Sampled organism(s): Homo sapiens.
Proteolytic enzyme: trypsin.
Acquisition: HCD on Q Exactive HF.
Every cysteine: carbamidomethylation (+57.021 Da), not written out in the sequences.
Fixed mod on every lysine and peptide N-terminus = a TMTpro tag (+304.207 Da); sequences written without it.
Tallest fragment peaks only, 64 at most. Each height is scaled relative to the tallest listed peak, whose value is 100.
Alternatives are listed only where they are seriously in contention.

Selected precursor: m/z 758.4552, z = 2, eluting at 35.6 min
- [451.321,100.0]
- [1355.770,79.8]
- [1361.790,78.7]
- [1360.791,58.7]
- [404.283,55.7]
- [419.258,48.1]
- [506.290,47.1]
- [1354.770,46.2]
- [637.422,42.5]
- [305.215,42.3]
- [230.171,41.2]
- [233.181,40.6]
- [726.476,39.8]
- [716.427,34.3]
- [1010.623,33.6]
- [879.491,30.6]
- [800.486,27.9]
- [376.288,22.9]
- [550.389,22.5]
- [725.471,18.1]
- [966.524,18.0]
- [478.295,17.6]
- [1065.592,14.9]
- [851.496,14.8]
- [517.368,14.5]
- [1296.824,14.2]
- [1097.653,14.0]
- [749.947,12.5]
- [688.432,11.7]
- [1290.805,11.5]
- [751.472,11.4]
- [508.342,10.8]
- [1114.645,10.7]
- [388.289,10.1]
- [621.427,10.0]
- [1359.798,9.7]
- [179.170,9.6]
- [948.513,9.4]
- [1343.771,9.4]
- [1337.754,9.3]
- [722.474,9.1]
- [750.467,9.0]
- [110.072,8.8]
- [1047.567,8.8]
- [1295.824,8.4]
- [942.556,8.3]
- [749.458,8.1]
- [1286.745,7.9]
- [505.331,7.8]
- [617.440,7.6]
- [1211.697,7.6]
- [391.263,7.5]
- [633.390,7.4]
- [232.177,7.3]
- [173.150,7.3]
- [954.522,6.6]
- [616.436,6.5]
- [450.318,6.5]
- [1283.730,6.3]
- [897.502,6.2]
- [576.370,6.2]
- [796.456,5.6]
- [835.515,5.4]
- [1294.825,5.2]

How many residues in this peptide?
Number of residues: 8.

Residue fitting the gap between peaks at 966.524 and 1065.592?
Subtraction gives 99.068, which matches the residue mass of valine (V) (99.068).

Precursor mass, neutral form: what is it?
1514.896 Da, where the mass equals 2 times (m/z − 1.00728).

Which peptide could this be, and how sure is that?
1. NSPLYSVK (confident, 99%)

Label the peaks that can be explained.
305.215 whole tag; 391.263 a_1; 419.258 b_1; 451.321 y_1; 478.295 a_2; 506.290 b_2; 550.389 y_2; 637.422 y_3; 688.432 a_4; 716.427 b_4; 749.458 parent-H2O 2+; 749.947 parent-NH3 2+; 800.486 y_4; 851.496 a_5; 879.491 b_5; 948.513 b_6-H2O; 966.524 b_6; 1010.623 y_6; 1065.592 b_7; 1097.653 y_7

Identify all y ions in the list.
y1, y2, y3, y4, y6 and y7.

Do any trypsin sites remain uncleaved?
No missed cleavages.

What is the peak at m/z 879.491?
Ion b_5 is the peak at m/z 879.491: the first 5 residues (NSPLY), charge 1+.